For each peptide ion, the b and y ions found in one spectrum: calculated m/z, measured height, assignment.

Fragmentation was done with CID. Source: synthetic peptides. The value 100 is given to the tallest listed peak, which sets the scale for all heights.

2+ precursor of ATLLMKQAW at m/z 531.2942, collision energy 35
m/z 857.491 I 100 = b8
m/z 205.097 I 60 = y1
m/z 663.328 I 25 = y5
m/z 429.249 I 18 = b8++
m/z 404.193 I 17 = y3
m/z 445.252 I 17 = y7++
m/z 776.412 I 16 = y6
m/z 658.396 I 15 = b6
m/z 399.260 I 11 = b4
m/z 786.454 I 10 = b7
m/z 286.176 I 9 = b3
m/z 889.496 I 8 = y7
m/z 276.134 I 6 = y2
m/z 495.776 I 6 = y8++
m/z 173.092 I 4 = b2
m/z 393.731 I 2 = b7++
m/z 990.544 I 2 = y8
m/z 332.168 I 1 = y5++

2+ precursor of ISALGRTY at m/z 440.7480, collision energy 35
m/z 496.251 I 100 = y4
m/z 680.373 I 96 = y6
m/z 609.336 I 40 = y5
m/z 201.123 I 34 = b2
m/z 385.245 I 30 = b4
m/z 767.405 I 30 = y7
m/z 272.160 I 20 = b3
m/z 340.690 I 13 = y6++
m/z 699.415 I 10 = b7
m/z 182.081 I 8 = y1
m/z 283.129 I 5 = y2
m/z 598.367 I 5 = b6
m/z 350.211 I 4 = b7++
m/z 384.206 I 3 = y7++

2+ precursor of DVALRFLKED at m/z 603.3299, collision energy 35
m/z 536.811 I 100 = b9++
m/z 815.477 I 58 = b7
m/z 943.572 I 45 = b8
m/z 545.816 I 41 = y9++
m/z 496.282 I 32 = y8++
m/z 807.436 I 23 = y6
m/z 991.557 I 18 = y8
m/z 472.290 I 16 = b8++
m/z 391.182 I 15 = y3
m/z 702.393 I 13 = b6
m/z 555.325 I 12 = b5
m/z 920.520 I 9 = y7
m/z 215.103 I 6 = b2
m/z 286.140 I 6 = b3
m/z 504.266 I 5 = y4
m/z 651.335 I 5 = y5
m/z 263.087 I 4 = y2
m/z 399.224 I 3 = b4
m/z 460.764 I 3 = y7++
m/z 408.242 I 2 = b7++
m/z 404.222 I 1 = y6++

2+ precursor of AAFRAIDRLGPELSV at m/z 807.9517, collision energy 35
m/z 745.399 I 100 = b7
m/z 870.504 I 95 = y8
m/z 649.354 I 45 = b12++
m/z 1169.652 I 14 = y11
m/z 749.412 I 12 = b14++
m/z 705.896 I 7 = b13++
m/z 985.531 I 6 = y9
m/z 446.251 I 5 = b4
m/z 536.307 I 5 = b10++
m/z 584.833 I 5 = b11++
m/z 1098.615 I 5 = y10
m/z 630.372 I 4 = b6
m/z 451.254 I 3 = b8++
m/z 714.403 I 3 = y7
m/z 736.915 I 3 = y13++
m/z 517.288 I 2 = b5
m/z 544.298 I 2 = y5
m/z 601.319 I 2 = y6
m/z 663.380 I 2 = y12++
m/z 772.433 I 2 = y14++
m/z 901.500 I 2 = b8
m/z 507.796 I 1 = b9++
m/z 1014.584 I 1 = b9
m/z 1071.606 I 1 = b10

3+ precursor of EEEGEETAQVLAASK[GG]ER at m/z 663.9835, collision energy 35
m/z 708.876 I 100 = y12++
m/z 801.908 I 60 = y14++
m/z 644.354 I 38 = y11++
m/z 866.429 I 31 = y15++
m/z 773.397 I 30 = y13++
m/z 593.831 I 25 = y10++
m/z 633.331 I 12 = y4
m/z 704.369 I 12 = y5
m/z 775.406 I 10 = y6
m/z 388.135 I 9 = b3
m/z 445.157 I 9 = b4
m/z 558.312 I 9 = y9++
m/z 494.283 I 6 = y8++
m/z 546.299 I 6 = y3
m/z 352.688 I 5 = y5++
m/z 888.490 I 5 = y7
m/z 317.169 I 4 = y4++
m/z 259.092 I 3 = b2
m/z 304.162 I 3 = y2
m/z 804.289 I 2 = b7
m/z 987.558 I 2 = y8
m/z 1102.453 I 2 = b10
m/z 574.199 I 1 = b5
m/z 703.242 I 1 = b6
m/z 843.894 I 1 = b15++
m/z 908.416 I 1 = b16++
m/z 930.950 I 1 = y16++
m/z 1003.385 I 1 = b9

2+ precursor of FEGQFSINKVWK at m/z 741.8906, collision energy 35
m/z 603.835 I 100 = y10++
m/z 1021.583 I 43 = y8
m/z 874.515 I 42 = y7
m/z 1150.589 I 40 = b10
m/z 333.192 I 20 = y2
m/z 1336.668 I 18 = b11
m/z 674.398 I 17 = y5
m/z 1206.663 I 17 = y10
m/z 668.838 I 16 = b11++
m/z 787.482 I 11 = y6
m/z 277.118 I 10 = b2
m/z 432.261 I 8 = y3
m/z 462.198 I 6 = b4
m/z 560.355 I 6 = y4
m/z 1051.521 I 6 = b9
m/z 334.140 I 5 = b3
m/z 511.295 I 5 = y8++
m/z 609.267 I 5 = b5
m/z 575.324 I 3 = y9++
m/z 696.299 I 3 = b6
m/z 809.383 I 3 = b7
m/z 575.798 I 2 = b10++
m/z 923.426 I 2 = b8
m/z 1149.641 I 2 = y9
m/z 1335.706 I 1 = y11

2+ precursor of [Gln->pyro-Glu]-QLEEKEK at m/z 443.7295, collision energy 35
m/z 533.293 I 100 = y4
m/z 388.213 I 71 = y6++
m/z 404.250 I 60 = y3
m/z 740.346 I 56 = b6
m/z 370.677 I 47 = b6++
m/z 147.113 I 44 = y1
m/z 225.123 I 35 = b2
m/z 276.155 I 31 = y2
m/z 354.166 I 31 = b3
m/z 662.336 I 18 = y5
m/z 611.304 I 14 = b5
m/z 331.671 I 11 = y5++
m/z 483.209 I 10 = b4
m/z 267.150 I 5 = y4++
m/z 306.155 I 4 = b5++

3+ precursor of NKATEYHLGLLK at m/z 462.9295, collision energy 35
m/z 636.869 I 100 = y11++
m/z 422.701 I 93 = b7++
m/z 620.838 I 54 = b11++
m/z 537.303 I 51 = y9++
m/z 543.386 I 49 = y5
m/z 544.273 I 49 = b5
m/z 430.302 I 35 = y4
m/z 564.296 I 34 = b10++
m/z 572.822 I 26 = y10++
m/z 340.726 I 19 = y6++
m/z 507.754 I 16 = b9++
m/z 479.243 I 15 = b8++
m/z 314.182 I 12 = b3
m/z 486.779 I 12 = y8++
m/z 707.336 I 10 = b6
m/z 415.230 I 9 = b4
m/z 147.113 I 7 = y1
m/z 680.445 I 7 = y6
m/z 260.197 I 6 = y2
m/z 844.395 I 6 = b7
m/z 373.281 I 4 = y3
m/z 843.509 I 4 = y7
m/z 243.145 I 3 = b2
m/z 272.640 I 3 = b5++
m/z 1127.584 I 1 = b10

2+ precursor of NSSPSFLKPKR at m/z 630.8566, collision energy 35
m/z 486.803 I 100 = y8++
m/z 972.599 I 75 = y8
m/z 530.319 I 69 = y9++
m/z 400.267 I 46 = y3
m/z 573.835 I 33 = y10++
m/z 528.362 I 28 = y4
m/z 1086.594 I 23 = b10
m/z 641.446 I 20 = y5
m/z 788.514 I 12 = y6
m/z 733.352 I 9 = b7
m/z 1059.631 I 9 = y9
m/z 202.082 I 8 = b2
m/z 620.267 I 7 = b6
m/z 875.546 I 7 = y7
m/z 861.446 I 6 = b8
m/z 543.801 I 5 = b10++
m/z 289.114 I 4 = b3
m/z 394.761 I 4 = y6++
m/z 431.227 I 4 = b8++
m/z 438.277 I 4 = y7++
m/z 303.214 I 3 = y2
m/z 386.167 I 3 = b4
m/z 473.199 I 3 = b5
m/z 479.753 I 3 = b9++
m/z 958.499 I 3 = b9

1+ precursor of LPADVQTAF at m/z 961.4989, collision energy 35
m/z 796.420 I 100 = b8
m/z 624.335 I 43 = b6
m/z 725.383 I 30 = b7
m/z 496.277 I 27 = b5
m/z 397.208 I 13 = b4
m/z 848.415 I 10 = y8
m/z 466.230 I 7 = y4
m/z 680.325 I 5 = y6
m/z 565.298 I 4 = y5
m/z 751.362 I 4 = y7
m/z 338.171 I 1 = y3

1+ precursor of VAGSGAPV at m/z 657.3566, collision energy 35
m/z 443.225 I 100 = b6
m/z 540.278 I 15 = b7
m/z 487.251 I 12 = y6
m/z 215.139 I 9 = y2
m/z 343.198 I 7 = y4
m/z 430.230 I 5 = y5
m/z 558.288 I 4 = y7
m/z 372.188 I 3 = b5
m/z 228.134 I 2 = b3
m/z 315.166 I 2 = b4
m/z 286.176 I 1 = y3

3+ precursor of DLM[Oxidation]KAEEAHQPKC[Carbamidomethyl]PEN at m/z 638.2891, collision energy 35
m/z 585.266 I 100 = b10++
m/z 744.334 I 89 = y6
m/z 890.903 I 37 = b15++
m/z 769.357 I 29 = y13++
m/z 540.748 I 22 = y9++
m/z 833.371 I 22 = b7
m/z 521.237 I 21 = b9++
m/z 705.309 I 21 = y12++
m/z 605.269 I 16 = y10++
m/z 904.408 I 16 = b8
m/z 359.156 I 11 = y3
m/z 777.856 I 11 = b13++
m/z 519.187 I 10 = y4
m/z 697.840 I 10 = b12++
m/z 1041.467 I 10 = b9
m/z 505.230 I 9 = y8++
m/z 842.875 I 9 = y14++
m/z 872.393 I 7 = y7
m/z 376.154 I 6 = b3
m/z 704.328 I 6 = b6
m/z 575.286 I 5 = b5
m/z 669.791 I 4 = y11++
m/z 826.382 I 4 = b14++
m/z 1169.526 I 4 = b10
m/z 504.249 I 2 = b4
m/z 647.282 I 2 = y5
m/z 899.417 I 2 = y15++
m/z 229.118 I 1 = b2
m/z 372.671 I 1 = y6++